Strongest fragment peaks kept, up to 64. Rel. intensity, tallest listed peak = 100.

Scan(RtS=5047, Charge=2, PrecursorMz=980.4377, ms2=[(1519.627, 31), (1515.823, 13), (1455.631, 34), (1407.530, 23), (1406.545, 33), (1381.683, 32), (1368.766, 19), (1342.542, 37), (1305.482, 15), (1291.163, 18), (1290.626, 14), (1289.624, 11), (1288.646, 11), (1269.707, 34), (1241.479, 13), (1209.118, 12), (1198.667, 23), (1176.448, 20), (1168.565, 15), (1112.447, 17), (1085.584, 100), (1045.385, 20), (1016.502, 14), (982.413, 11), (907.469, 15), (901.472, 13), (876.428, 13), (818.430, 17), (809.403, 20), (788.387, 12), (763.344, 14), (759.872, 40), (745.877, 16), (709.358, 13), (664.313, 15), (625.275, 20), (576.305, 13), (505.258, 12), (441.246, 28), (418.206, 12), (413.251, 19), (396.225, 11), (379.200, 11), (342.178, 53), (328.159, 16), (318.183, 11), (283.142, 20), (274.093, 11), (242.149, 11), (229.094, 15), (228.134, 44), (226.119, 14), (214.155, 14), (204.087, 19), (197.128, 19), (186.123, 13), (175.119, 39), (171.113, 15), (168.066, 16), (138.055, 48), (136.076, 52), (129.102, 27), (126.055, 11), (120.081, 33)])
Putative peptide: LNNVLTEM[Oxidation]GMTDMFGDR
Confidence in the match: weak
Other contenders: LNNVLTEMGM[Oxidation]TDMFGDR, weak
These differ only in where the modification sits.
Protein match: Thyroxine-binding globulin (LOC127375470, A0A8P4KNY5)
Protein positions: 319-335
Neutral mass: 1958.861 Da
Fragment annotation under the best match: y1 +R = 175.12, y5 = 625.28, y10 = 1176.45, y11 +E = 1305.48, y12 +T = 1406.55, y13 +L = 1519.63, b2 +LN = 228.13, b3 +N = 342.18, b4 +V = 441.25, y10-64 = 1112.45, y12-64 = 1342.54, y13-64 = 1455.63, a4 = 413.25, internal NNV = 328.16, Imm-F = 120.08

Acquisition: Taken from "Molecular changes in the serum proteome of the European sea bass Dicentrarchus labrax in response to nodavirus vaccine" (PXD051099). Source species: Dicentrarchus labrax. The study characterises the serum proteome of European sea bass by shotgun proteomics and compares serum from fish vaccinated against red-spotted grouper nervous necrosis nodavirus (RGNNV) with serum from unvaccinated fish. Sample conditions: material: blood serum. The protease used was trypsin. Recorded on Orbitrap Exploris 480.